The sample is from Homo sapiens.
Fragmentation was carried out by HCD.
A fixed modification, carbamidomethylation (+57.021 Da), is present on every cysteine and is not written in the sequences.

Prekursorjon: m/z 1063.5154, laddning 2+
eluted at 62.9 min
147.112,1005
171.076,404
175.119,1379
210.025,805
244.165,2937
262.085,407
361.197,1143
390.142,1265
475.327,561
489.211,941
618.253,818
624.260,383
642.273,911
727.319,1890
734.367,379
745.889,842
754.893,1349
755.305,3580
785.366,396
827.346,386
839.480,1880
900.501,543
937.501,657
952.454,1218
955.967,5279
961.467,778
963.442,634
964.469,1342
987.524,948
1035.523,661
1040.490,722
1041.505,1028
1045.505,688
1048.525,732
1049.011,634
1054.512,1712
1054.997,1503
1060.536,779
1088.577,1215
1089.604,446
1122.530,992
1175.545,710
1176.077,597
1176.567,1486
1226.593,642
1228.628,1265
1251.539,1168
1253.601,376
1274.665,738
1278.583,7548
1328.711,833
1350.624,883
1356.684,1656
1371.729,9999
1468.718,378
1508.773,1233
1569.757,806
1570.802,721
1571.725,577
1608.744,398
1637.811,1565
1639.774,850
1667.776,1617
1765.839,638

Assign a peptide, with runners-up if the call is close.
TCQVEHPSVTSPLTVEWR
P(correct): 99%
Competing matches: n/a

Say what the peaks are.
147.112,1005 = none
171.076,404 = none
175.119,1379 = y1
210.025,805 = none
244.165,2937 = none
262.085,407 = b2
361.197,1143 = y2
390.142,1265 = b3
475.327,561 = none
489.211,941 = b4
618.253,818 = b5
624.260,383 = none
642.273,911 = none
727.319,1890 = a6
734.367,379 = none
745.889,842 = y13-H2O++
754.893,1349 = y13++
755.305,3580 = b6
785.366,396 = none
827.346,386 = none
839.480,1880 = none
900.501,543 = y7
937.501,657 = none
952.454,1218 = none
955.967,5279 = none
961.467,778 = none
963.442,634 = none
964.469,1342 = none
987.524,948 = y8
1035.523,661 = none
1040.490,722 = none
1041.505,1028 = none
1045.505,688 = none
1048.525,732 = none
1049.011,634 = none
1054.512,1712 = prec-H2O++
1054.997,1503 = prec-NH3++
1060.536,779 = none
1088.577,1215 = y9
1089.604,446 = none
1122.530,992 = none
1175.545,710 = none
1176.077,597 = none
1176.567,1486 = none
1226.593,642 = none
1228.628,1265 = none
1251.539,1168 = none
1253.601,376 = none
1274.665,738 = y11
1278.583,7548 = none
1328.711,833 = none
1350.624,883 = none
1356.684,1656 = none
1371.729,9999 = y12
1468.718,378 = none
1508.773,1233 = y13
1569.757,806 = none
1570.802,721 = none
1571.725,577 = none
1608.744,398 = none
1637.811,1565 = y14
1639.774,850 = none
1667.776,1617 = none
1765.839,638 = b16

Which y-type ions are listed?
y1, y2, y7, y8, y9, y11, y12, y13 and y14.